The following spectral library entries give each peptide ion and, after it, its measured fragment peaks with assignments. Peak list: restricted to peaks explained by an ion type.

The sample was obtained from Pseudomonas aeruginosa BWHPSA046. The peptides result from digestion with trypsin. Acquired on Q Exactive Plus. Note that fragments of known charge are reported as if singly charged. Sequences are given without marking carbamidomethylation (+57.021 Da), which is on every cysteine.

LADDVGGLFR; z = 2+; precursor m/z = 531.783
86.097: 100 <Imm-L/I>
549.314: 41 <y5>
878.436: 36 <y8>
157.134: 25 <a2>
949.472: 19 <y9>
185.128: 16 <b2>
763.407: 15 <y7>
120.081: 15 <Imm-F>
648.379: 15 <y6>
175.119: 13 <y1>
300.156: 6 <b3>
302.099: 5 <int ADD>
158.093: 5 <y1-NH3>
415.182: 4 <b4>
492.288: 2 <y4>
Match probability: 0.99

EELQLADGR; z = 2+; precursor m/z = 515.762
86.097: 100 <Imm-L/I>
531.288: 17 <y5>
175.119: 14 <y1>
232.140: 11 <y2>
418.204: 10 <y4>
659.343: 8 <y6>
772.430: 8 <y7>
259.091: 6 <b2>
84.045: 5 <Imm-E-H2O>
241.082: 4 <b2-H2O>
642.324: 4 <y6-NH3>
102.056: 4 <a1>
231.098: 4 <a2>
101.072: 4 <Imm-Q>
354.167: 3 <b3-H2O>
158.092: 3 <y1-NH3>
Match probability: 0.99

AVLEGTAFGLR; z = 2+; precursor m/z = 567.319
86.097: 100 <Imm-L/I>
721.399: 65 <y7>
850.442: 48 <y8>
963.524: 44 <y9>
143.118: 43 <a2>
171.113: 39 <b2>
120.081: 33 <Imm-F>
175.119: 18 <y1>
215.139: 15 <int LE-CO>
243.133: 14 <int LE>
664.376: 10 <y6>
84.045: 8 <Imm-E-H2O>
159.077: 7 <int GT>
187.072: 7 <int EG>
563.329: 6 <y5>
492.294: 6 <y4>
284.196: 6 <b3>
832.428: 5 <y8-H2O>
102.056: 5 <Imm-E>
345.223: 5 <y3>
Match probability: 0.99

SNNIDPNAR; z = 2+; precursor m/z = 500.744
457.252: 100 <y4>
202.082: 34 <b2>
572.278: 32 <y5>
799.407: 16 <y7>
86.097: 11 <Imm-L/I>
685.364: 11 <y6>
316.125: 10 <b3>
175.119: 10 <y1>
87.056: 9 <Imm-N>
185.055: 9 <b2-NH3>
200.139: 7 <int NI-CO>
70.066: 6 <Imm-P>
299.099: 5 <b3-NH3>
158.093: 4 <y1-NH3>
186.088: 3 <int NA>
440.225: 3 <y4-NH3>
229.094: 3 <int NN>
174.087: 2 <a2>
229.129: 2 <y4²⁺>
555.252: 2 <y5-NH3>
228.135: 1 <int NI>
Match probability: 0.99